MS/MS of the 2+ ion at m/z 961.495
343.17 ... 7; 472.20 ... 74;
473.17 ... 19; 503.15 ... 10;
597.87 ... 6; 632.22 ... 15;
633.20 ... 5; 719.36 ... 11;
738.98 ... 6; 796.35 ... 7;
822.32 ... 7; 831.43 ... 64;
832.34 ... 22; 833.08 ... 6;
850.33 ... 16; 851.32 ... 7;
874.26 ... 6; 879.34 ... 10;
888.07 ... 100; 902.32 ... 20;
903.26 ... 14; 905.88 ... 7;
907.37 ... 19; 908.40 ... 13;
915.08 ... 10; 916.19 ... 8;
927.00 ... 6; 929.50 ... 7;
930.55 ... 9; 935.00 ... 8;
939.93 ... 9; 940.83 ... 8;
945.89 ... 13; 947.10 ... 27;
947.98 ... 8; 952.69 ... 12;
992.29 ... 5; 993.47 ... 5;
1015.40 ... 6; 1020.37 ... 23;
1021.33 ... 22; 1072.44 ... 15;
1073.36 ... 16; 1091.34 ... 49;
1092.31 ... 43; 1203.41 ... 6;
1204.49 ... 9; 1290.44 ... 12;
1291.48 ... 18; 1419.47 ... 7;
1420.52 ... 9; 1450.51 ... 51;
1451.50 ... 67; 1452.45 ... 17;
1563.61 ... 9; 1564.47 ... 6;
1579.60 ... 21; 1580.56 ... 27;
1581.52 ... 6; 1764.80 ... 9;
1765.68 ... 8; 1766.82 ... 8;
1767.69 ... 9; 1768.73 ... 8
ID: (+229.16)-IC(+57.02)ESMGLAPFDLSPR
Estimated probability: 0.99
Not ruled out: none
Calculated monoisotopic mass: 1920.9640 Da | Bond coverage: 10 of 14 | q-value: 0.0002 | Protein's organism: Homo sapiens | Measured neutral mass: 1920.975 Da | Order taken from the database: P9-D11, S13-R15
Peak labels:
343.17 ... 7 (b1); 472.20 ... 74 (y4);
473.17 ... 19 (y4 iso1); 503.15 ... 10 (b2);
597.87 ... 6 (?); 632.22 ... 15 (b3);
633.20 ... 5 (b3 iso1); 719.36 ... 11 (b4);
738.98 ... 6 (?); 796.35 ... 7 (?);
822.32 ... 7 (a5); 831.43 ... 64 (y7);
832.34 ... 22 (?); 833.08 ... 6 (?);
850.33 ... 16 (b5); 851.32 ... 7 (b5 iso1);
874.26 ... 6 (?); 879.34 ... 10 (a6);
888.07 ... 100 (?); 902.32 ... 20 (y8);
903.26 ... 14 (y8 iso1); 905.88 ... 7 (?);
907.37 ... 19 (b6); 908.40 ... 13 (b6 iso1);
915.08 ... 10 (?); 916.19 ... 8 (?);
927.00 ... 6 (?); 929.50 ... 7 (?);
930.55 ... 9 (?); 935.00 ... 8 (?);
939.93 ... 9 (?); 940.83 ... 8 (?);
945.89 ... 13 (?); 947.10 ... 27 (?);
947.98 ... 8 (?); 952.69 ... 12 (precursor-H2O^2);
992.29 ... 5 (?); 993.47 ... 5 (?);
1015.40 ... 6 (y9); 1020.37 ... 23 (b7);
1021.33 ... 22 (?); 1072.44 ... 15 (y10);
1073.36 ... 16 (b8-H2O); 1091.34 ... 49 (b8);
1092.31 ... 43 (b8 iso1); 1203.41 ... 6 (y11);
1204.49 ... 9 (?); 1290.44 ... 12 (y12);
1291.48 ... 18 (?); 1419.47 ... 7 (y13);
1420.52 ... 9 (?); 1450.51 ... 51 (b11);
1451.50 ... 67 (?); 1452.45 ... 17 (?);
1563.61 ... 9 (b12); 1564.47 ... 6 (b12 iso1);
1579.60 ... 21 (y14); 1580.56 ... 27 (?);
1581.52 ... 6 (?); 1764.80 ... 9 (?);
1765.68 ... 8 (?); 1766.82 ... 8 (?);
1767.69 ... 9 (?); 1768.73 ... 8 (?)

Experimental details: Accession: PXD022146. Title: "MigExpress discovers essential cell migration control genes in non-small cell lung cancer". The biological material was derived from Homo sapiens. Sample conditions: material: cultured cells (cell lysate); medium: RPMI with 10% FBS. Protein cleavage by trypsin. Instrument and fragmentation method: Orbitrap Fusion Lumos, CID. Low-resolution MS/MS; allow 0.5 m/z on fragment masses.